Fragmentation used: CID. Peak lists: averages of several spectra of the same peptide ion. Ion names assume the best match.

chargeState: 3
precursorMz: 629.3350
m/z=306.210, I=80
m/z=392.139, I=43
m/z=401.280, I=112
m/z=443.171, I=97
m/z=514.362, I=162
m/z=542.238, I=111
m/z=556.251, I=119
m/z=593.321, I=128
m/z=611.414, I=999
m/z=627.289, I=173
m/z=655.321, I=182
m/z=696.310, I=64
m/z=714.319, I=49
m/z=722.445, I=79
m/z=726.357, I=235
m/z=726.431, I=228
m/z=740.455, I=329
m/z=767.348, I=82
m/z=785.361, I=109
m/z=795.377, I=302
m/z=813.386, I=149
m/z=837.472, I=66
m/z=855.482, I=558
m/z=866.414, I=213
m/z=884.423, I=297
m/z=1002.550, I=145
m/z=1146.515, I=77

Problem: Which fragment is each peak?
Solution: 401.280 y(3) +IIR, 514.362 y(4) +L, 611.414 y(5) +P, 306.210 y(5)^2, 740.455 y(6) +E, 855.482 y(7) +D, 1002.550 y(8) +F, 542.238 b(5), 655.321 b(6) +L, 726.357 b(7) +A, 813.386 b(8) +S, 884.423 b(9) +A, 1146.515 b(11) +FD, 722.445 y(6)-H2O, 837.472 y(7)-H2O, 795.377 b(8)-H2O, 866.414 b(9)-H2O, 392.139 internal FDE, 443.171 internal PSEE, 556.251 internal PSEEL, 627.289 internal PSEELA

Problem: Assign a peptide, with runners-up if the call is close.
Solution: VPSEELASAFDEPLIIR
Estimated probability: 0.99
Other possibilities: -